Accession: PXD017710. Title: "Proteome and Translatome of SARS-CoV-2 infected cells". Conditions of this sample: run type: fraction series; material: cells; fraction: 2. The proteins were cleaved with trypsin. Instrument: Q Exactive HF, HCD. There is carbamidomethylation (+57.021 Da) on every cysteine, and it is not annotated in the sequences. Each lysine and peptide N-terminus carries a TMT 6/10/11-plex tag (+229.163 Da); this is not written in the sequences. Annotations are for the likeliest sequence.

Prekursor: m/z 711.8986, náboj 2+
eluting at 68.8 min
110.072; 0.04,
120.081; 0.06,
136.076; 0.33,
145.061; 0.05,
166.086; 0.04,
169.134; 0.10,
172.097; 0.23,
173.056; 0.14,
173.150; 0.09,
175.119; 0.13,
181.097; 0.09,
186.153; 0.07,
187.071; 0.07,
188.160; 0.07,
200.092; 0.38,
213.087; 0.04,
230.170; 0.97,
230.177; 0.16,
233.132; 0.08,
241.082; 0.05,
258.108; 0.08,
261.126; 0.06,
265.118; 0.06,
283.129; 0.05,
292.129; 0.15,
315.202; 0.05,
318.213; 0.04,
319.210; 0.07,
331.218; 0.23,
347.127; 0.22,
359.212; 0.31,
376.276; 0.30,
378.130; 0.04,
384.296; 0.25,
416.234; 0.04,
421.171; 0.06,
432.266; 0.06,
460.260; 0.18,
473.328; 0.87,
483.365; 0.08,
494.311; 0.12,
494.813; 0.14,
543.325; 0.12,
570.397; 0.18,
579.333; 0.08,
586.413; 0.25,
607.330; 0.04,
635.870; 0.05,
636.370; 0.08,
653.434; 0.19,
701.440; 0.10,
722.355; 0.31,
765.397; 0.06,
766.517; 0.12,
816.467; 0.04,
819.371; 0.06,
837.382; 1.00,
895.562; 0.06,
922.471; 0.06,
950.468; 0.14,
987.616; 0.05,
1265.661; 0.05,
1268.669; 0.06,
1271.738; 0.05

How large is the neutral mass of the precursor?
Taking the proton mass 1.00728 off the m/z and then multiplying by 2 gives 1421.783 Da.

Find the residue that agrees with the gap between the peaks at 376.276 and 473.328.
With a residue mass of 97.053, proline (P) matches the gap of 97.052.

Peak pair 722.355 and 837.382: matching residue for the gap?
gap=115.027; residue=aspartate (D); residue mass=115.027

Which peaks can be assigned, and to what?
F immonium 120.081
cleaved tag 230.170
a1 331.218
b1 359.212
y1 376.276
internal FDD 378.130
a2 432.266
b2 460.260
y2 473.328
a3 579.333
y3 586.413
b3 607.330
y4 701.440
b4 722.355
y5 816.467
b5-18 819.371
b5 837.382
a6 922.471
b6 950.468

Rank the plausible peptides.
ETFDDLPK
Confidence: confident, 99%